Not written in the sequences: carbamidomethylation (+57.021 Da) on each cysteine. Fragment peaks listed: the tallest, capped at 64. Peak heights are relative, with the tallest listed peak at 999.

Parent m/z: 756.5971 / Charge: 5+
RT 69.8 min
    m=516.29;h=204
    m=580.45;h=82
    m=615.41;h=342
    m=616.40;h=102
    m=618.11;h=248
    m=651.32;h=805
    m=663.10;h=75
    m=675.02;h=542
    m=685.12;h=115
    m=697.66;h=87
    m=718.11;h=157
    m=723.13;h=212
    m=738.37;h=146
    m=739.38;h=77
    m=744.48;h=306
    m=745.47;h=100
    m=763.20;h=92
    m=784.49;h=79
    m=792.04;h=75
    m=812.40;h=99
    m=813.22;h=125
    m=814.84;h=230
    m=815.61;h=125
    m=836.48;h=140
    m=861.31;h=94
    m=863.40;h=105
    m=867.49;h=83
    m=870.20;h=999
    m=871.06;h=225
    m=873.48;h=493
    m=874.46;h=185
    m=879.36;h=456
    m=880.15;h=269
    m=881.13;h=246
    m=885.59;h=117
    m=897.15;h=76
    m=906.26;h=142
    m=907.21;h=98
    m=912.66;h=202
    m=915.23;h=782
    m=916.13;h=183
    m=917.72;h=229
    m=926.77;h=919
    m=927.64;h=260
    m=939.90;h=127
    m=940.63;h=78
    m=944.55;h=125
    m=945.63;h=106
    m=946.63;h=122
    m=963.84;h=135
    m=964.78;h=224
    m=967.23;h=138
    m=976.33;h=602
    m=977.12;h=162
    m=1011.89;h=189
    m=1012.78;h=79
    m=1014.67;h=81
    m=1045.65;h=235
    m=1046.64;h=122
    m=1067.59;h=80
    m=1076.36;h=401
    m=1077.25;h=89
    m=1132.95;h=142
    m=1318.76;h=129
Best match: LN[Deamidated]GGAM[Oxidation]RVPTPNVSLVDLVAELNQEVTAEEVNAALK [55%]; alternatively LNGGAM[Oxidation]RVPTPN[Deamidated]VSLVDLVAELNQEVTAEEVNAALK [15%]
Too few site-determining ions to place the modification firmly.
Precursor neutral mass: 3777.949 Da
Peak identities (first sequence): 516.29 y5; 615.41 y6; 616.40 y6 iso1; 663.10 b13(2+); 744.48 y7; 745.47 y7 iso1; 763.20 b15(2+); 870.20 b17(2+); 873.48 y8; 874.46 y8 iso1; 915.23 y17(2+); 926.77 b18(2+); 944.55 y9; 964.78 y18(2+); 967.23 b19-H2O(2+); 976.33 b19(2+); 1014.67 b10; 1045.65 y10; 1046.64 y10 iso1; 1076.36 b21(2+); 1132.95 b22(2+)

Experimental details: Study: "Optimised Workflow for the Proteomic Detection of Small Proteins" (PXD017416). The material is from Bacillus subtilis subsp. subtilis str. 168. Experimental condition: strain: 168 trp+; material: cells (intracellular proteins); extract: Lys-C digest; method: LTQ Orbitrap Elite, CID. Fragmentation mode: CID. Fragment tolerance: 0.5 m/z.